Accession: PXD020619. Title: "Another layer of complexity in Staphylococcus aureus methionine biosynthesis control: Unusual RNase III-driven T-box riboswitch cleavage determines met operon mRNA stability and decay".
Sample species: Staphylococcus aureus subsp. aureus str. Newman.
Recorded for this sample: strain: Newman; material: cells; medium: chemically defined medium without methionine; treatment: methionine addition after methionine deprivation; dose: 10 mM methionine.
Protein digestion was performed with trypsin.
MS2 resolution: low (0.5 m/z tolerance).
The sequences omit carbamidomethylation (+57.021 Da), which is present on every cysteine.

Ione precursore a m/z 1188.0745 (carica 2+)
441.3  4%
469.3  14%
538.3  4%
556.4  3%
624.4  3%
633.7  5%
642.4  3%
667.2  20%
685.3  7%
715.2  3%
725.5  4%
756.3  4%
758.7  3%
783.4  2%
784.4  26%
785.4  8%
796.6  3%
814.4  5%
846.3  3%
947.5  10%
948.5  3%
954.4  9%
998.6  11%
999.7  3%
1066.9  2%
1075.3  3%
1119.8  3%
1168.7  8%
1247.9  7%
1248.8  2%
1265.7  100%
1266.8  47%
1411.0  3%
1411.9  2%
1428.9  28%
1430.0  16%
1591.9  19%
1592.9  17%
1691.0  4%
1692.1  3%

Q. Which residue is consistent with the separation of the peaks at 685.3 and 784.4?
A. Peak-to-peak difference 99.1; matches valine (V), residue mass 99.1.

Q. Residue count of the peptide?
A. 21 residues long.

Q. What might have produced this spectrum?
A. [Gln->pyro-Glu]-QDEISEVYYPGLTTAHLEQAK, very strong, 99%

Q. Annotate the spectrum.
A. 441.3 = a4, 469.3 = b4, 538.3 = b5-H2O, 624.4 = y12-H2O^2, 667.2 = b6-H2O, 685.3 = b6, 715.2 = y13^2, 725.5 = y6, 784.4 = b7, 785.4 = b7+i, 846.3 = y15^2, 947.5 = b8, 948.5 = b8+i, 954.4 = y17^2, 998.6 = y9, 999.7 = y9+i, 1075.3 = y19^2, 1168.7 = y11, 1247.9 = y12-H2O, 1265.7 = y12, 1266.8 = y12+i, 1428.9 = y13, 1430.0 = y13+i, 1591.9 = y14, 1592.9 = y14+i, 1691.0 = y15, 1692.1 = y15+i

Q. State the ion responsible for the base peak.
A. Peak m/z 1265.7 -> y12: the last 12 residues (PGLTTAHLEQAK), charge 1+.